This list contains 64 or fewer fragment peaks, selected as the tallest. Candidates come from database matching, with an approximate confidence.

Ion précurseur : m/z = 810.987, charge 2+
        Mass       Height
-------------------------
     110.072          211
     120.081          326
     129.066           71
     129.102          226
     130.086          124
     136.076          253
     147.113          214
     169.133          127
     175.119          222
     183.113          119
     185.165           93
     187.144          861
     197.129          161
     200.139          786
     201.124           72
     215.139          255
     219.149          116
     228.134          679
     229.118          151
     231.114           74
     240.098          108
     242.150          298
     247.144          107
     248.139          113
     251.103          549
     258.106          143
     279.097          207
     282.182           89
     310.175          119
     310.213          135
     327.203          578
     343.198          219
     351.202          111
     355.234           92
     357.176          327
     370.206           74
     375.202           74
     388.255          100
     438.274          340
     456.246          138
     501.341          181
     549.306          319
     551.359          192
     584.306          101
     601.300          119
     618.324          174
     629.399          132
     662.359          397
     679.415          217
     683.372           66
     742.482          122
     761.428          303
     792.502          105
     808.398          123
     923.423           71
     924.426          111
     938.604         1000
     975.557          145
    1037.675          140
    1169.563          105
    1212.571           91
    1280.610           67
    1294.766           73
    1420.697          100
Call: NLVEQVPVIQIQIK - very high, 99%
Mods: none
Chemical formula: C74H129N19O21
Share of listed intensity explained: 47%
Cleavages seen: 10 of 13
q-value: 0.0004
Precursor neutral mass: 1619.959 Da
Order not shown by the fragments: N1-L2, P7-V8, Q12-I13
Assigned peaks: {"147.11": "y1 +K", "388.26": "y3 +QI", "501.34": "y4 +I", "629.40": "y5 +Q", "742.48": "y6 +I", "938.60": "y8 +PV", "1037.68": "y9 +V", "1294.77": "y11 +EQ", "228.13": "b2 +NL", "327.20": "b3 +V", "456.25": "b4 +E", "584.31": "b5 +Q", "683.37": "b6 +V", "129.10": "y1-H2O", "130.09": "y1-NH3", "310.18": "b3-NH3", "975.56": "b9-NH3", "200.14": "a2", "310.21": "int(PVI)", "355.23": "int(IQI)", "357.18": "int(VEQ)", "370.21": "int(QIQ)", "438.27": "int(PVIQ)", "551.36": "int(PVIQI)", "679.42": "int(PVIQIQ)"}

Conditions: The study's record names Spodoptera frugiperda and Trichoplusia ni. The sample: strain: Sf21; material: cells; extract: tryptic peptides, high pH reversed-phase prefractionated; method: MaxQuant Andromeda peak list, HCD FTMS. Proteolysis was carried out with trypsin. Where isotope peaks gave a fragment's charge, it was converted to its singly charged m/z.